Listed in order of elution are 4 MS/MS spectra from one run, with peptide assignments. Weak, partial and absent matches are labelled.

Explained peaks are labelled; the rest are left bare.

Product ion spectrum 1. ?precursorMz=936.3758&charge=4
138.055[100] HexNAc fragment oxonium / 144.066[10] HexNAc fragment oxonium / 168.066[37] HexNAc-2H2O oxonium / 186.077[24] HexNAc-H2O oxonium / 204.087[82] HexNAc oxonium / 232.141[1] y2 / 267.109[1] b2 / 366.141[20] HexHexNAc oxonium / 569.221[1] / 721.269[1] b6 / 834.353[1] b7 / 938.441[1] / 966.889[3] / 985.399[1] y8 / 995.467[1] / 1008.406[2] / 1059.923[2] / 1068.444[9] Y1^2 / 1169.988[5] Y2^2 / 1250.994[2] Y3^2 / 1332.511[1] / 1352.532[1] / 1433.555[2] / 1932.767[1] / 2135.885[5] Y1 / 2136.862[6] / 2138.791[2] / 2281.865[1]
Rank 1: HEEGHMLNC(+57.02)TC(+57.02)FGQGR carrying about 1810 Da of N-glycan of unsettled composition, 90%

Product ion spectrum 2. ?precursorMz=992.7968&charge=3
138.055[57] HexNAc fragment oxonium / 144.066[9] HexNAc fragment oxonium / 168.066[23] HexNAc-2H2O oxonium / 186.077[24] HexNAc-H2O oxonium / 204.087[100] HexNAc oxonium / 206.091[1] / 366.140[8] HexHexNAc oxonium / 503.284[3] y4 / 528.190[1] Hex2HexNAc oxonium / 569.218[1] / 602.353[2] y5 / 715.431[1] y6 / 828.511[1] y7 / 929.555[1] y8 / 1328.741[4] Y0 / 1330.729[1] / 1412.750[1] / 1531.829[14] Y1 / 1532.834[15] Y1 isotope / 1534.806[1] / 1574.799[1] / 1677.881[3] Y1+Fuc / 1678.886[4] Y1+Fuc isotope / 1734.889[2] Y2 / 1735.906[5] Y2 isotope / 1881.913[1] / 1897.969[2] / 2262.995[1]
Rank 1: GVN(+1647.61)ETLLVNELK, 90%
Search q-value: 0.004

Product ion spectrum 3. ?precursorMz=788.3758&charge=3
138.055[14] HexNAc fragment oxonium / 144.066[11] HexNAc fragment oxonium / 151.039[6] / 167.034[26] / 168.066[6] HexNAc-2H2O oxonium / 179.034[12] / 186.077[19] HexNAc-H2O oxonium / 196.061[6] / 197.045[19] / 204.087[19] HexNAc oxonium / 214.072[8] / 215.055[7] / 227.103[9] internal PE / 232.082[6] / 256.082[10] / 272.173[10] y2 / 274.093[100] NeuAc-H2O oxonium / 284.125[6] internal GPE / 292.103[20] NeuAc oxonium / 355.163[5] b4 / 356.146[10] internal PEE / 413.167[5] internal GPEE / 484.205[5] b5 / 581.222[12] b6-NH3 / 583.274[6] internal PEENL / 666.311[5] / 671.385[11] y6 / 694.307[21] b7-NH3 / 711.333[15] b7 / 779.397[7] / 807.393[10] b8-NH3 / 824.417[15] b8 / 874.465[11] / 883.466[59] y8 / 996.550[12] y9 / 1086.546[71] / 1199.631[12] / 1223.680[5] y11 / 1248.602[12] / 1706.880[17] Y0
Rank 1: AGPEENLIPDAQVT(+656.23)PR, 90%
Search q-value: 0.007

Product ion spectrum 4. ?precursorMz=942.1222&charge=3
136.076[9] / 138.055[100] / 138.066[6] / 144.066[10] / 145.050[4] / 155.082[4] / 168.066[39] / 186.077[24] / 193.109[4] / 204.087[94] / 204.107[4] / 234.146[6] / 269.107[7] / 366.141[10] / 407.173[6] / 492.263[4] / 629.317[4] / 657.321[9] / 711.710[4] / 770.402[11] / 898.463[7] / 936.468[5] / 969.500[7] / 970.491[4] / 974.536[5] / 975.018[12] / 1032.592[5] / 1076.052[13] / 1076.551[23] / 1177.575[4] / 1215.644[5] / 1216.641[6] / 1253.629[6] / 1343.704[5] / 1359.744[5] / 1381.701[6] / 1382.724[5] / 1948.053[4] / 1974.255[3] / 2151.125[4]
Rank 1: unidentified

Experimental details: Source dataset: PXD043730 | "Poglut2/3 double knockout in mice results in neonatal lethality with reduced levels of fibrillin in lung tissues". The sample was prepared from Mus musculus. The peptides come from proteins digested with trypsin. Spectra were recorded on Q Exactive using HCD fragmentation.